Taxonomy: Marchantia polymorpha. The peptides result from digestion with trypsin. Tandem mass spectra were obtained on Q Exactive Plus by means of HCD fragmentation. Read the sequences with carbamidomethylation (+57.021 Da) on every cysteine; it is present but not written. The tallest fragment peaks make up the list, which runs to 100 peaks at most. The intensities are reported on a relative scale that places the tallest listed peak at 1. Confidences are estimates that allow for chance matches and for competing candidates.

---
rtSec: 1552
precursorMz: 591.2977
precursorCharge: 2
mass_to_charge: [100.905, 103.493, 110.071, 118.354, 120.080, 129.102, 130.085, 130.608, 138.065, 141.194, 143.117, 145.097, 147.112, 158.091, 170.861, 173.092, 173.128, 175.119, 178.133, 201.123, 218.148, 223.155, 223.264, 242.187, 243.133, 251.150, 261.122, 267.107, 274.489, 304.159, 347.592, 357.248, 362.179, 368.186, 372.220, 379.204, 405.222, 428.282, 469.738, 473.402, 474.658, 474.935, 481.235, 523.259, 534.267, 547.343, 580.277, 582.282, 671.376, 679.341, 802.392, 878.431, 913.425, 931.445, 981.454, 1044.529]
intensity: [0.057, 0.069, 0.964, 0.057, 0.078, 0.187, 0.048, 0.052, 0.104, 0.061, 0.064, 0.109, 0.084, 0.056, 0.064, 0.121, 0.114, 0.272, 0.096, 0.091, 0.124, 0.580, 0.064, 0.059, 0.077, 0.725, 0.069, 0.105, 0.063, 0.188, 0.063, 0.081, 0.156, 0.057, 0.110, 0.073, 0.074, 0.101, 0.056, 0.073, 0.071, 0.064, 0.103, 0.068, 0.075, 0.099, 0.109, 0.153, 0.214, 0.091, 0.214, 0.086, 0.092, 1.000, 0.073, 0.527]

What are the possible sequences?
HLEQQLEER
P(correct): 99%

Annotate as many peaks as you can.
[(175.119, "y(1)"), (304.159, "y(2)"), (931.445, "y(7)"), (1044.529, "y(8)"), (251.150, "b(2)"), (878.431, "b(7)"), (158.091, "y(1)-NH3"), (913.425, "y(7)-H2O"), (362.179, "b(3)-H2O"), (223.155, "a(2)"), (243.133, "internal LE"), (110.071, "Imm-H")]